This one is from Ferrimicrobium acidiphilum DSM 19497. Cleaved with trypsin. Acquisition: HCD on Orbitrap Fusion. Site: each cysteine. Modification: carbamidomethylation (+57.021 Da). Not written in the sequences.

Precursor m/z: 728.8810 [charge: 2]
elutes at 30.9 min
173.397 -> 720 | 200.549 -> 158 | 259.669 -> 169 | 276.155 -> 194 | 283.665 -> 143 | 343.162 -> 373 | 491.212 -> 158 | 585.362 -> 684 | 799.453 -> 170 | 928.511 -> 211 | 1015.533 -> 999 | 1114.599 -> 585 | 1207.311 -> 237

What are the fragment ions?
276.155 y2 +EK
585.362 y5 +PVI
799.453 y7 +VD
928.511 y8 +E
1015.533 y9 +S
1114.599 y10 +V
343.162 b3 +VDQ

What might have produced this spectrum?
VDQVSEVDPVIEK
Conf.: high, 99%

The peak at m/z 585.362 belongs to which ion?
The peak at m/z 585.362 is y5: the last 5 residues (PVIEK), charge 1+.

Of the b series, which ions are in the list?
b3.

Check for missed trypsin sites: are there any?
No missed cleavages.

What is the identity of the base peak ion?
The peak at m/z 1015.533 is assigned to y9, which represents the last 9 residues (SEVDPVIEK), charge 1+.